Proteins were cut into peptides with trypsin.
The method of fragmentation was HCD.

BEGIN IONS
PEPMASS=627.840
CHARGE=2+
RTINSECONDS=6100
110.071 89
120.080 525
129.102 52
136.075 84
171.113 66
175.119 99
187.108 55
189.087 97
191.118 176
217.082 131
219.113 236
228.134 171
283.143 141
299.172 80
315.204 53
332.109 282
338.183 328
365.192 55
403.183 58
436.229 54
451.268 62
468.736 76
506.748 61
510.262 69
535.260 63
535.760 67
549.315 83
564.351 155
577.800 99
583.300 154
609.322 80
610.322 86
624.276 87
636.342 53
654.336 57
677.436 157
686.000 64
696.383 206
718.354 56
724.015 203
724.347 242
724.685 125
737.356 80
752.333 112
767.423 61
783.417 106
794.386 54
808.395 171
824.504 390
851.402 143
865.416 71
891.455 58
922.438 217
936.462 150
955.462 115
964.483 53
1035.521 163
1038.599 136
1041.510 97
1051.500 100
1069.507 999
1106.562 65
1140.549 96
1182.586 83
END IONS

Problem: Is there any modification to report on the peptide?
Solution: The answer is no.

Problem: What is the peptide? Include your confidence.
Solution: SEDVFIIIYR
Certainty: very high, 99%

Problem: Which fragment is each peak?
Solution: 120.080 immonium F, 824.504 y6, 338.183 y2, 332.109 b3, 677.436 y5, 564.351 y4, 1038.599 y8, 217.082 b2, 175.119 y1, 189.087 a2, 136.075 immonium Y, 451.268 y3

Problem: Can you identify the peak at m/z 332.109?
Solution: m/z 332.109 is labelled b3, which refers to the first 3 residues (SED), charge 1+.

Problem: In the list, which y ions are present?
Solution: y1, y2, y3, y4, y5, y6 and y8.

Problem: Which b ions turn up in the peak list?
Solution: b2 and b3.

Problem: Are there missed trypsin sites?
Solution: No.